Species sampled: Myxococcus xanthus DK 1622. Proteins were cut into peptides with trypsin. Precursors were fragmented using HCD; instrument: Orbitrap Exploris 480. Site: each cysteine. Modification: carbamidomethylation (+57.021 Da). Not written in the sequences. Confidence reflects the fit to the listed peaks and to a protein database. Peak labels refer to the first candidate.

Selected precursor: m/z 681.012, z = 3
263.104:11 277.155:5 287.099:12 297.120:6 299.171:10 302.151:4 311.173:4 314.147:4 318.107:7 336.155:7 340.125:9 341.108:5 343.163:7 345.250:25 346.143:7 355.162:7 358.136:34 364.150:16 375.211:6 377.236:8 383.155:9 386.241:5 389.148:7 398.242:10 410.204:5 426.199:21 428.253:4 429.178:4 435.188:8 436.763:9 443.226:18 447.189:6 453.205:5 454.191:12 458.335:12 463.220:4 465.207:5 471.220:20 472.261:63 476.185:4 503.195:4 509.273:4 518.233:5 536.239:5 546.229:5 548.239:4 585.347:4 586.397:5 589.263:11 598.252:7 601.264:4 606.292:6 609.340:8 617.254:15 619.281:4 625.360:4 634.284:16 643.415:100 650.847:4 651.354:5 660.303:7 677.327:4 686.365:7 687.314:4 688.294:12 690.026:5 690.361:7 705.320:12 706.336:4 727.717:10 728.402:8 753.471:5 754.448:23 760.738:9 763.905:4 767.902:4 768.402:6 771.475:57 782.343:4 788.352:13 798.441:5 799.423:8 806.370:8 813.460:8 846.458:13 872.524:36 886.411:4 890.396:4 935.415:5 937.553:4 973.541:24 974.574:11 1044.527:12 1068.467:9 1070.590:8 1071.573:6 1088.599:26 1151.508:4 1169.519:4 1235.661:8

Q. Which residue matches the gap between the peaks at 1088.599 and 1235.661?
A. Gap 147.062: phenylalanine (F), residue mass 147.068.

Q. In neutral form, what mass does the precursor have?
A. In daltons, 2040.014, from (m/z − 1.00728) × 3.

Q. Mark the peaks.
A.
345.250 → y3
458.335 → y4
586.397 → y5
643.415 → y6
771.475 → y7
386.241 → y7²⁺
872.524 → y8
436.763 → y8²⁺
1088.599 → y10
1235.661 → y11
358.136 → b4
471.220 → b5
634.284 → b6
705.320 → b7
806.370 → b8
1068.467 → b10
1169.519 → b11
754.448 → y7-NH3
428.253 → y8-NH3²⁺
1070.590 → y10-H2O
1071.573 → y10-NH3
340.125 → b4-H2O
341.108 → b4-NH3
454.191 → b5-NH3
617.254 → b6-NH3
687.314 → b7-H2O
688.294 → b7-NH3
788.352 → b8-H2O
1151.508 → b11-H2O
443.226 → a5
606.292 → a6
677.327 → a7
263.104 → int. FD
277.155 → int. LY
287.099 → int. GND
299.171 → int. GQI
314.147 → int. QGQ
336.155 → int. YAT
343.163 → int. NDL
346.143 → int. TFD-H2O
364.150 → int. TFD
398.242 → int. GQIV
435.188 → int. ATFD
463.220 → int. DLYA

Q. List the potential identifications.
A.
* AGNDLYATFDTTQGQIVVK (0.99)

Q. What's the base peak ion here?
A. For m/z 643.415, the assignment is y6: the last 6 residues (GQIVVK), charge 1+.

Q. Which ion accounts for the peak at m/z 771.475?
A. mz=771.475; ion=y7; description=the last 7 residues (QGQIVVK), charge 1+